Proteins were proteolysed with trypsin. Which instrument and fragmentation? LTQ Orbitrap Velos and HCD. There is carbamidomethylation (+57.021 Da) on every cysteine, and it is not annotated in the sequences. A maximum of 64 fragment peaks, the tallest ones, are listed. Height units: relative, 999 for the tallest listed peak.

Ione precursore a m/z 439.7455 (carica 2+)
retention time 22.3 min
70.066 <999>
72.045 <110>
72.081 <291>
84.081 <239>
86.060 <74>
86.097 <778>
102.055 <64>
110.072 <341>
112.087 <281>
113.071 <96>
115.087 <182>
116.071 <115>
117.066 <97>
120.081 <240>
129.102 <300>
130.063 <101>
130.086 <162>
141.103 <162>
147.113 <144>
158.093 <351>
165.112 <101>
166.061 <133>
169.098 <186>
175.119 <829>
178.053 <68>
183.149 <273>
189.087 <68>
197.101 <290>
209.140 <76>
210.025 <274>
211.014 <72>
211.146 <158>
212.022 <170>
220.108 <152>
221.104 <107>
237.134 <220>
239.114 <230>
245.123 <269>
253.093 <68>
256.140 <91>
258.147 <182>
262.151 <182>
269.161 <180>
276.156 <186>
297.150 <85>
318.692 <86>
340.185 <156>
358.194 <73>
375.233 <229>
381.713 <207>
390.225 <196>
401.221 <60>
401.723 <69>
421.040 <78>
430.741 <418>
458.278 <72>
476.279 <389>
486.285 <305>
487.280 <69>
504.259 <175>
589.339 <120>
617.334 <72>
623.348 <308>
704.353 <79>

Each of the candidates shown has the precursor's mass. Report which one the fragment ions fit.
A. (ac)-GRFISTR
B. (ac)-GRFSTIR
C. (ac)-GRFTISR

C fits best. In terms of matched b and y ions, the counts are 5 for A, 5 for B and 9 for C.

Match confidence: fairly confident, 85%
Assigned peaks:
mz,ion
175.119,y1
86.097,imm L/I
430.741,precursor-H2O 2+
476.279,y4
158.093,y1-NH3
623.348,y5
112.087,imm R-NH3
245.123,y2-NH3
120.081,imm F
239.114,b2-NH3
375.233,y3
381.713,y6-NH3 2+
390.225,y6 2+
262.151,y2
504.259,b4
589.339,a5
72.045,a1
256.140,b2
617.334,b5
458.278,y4-H2O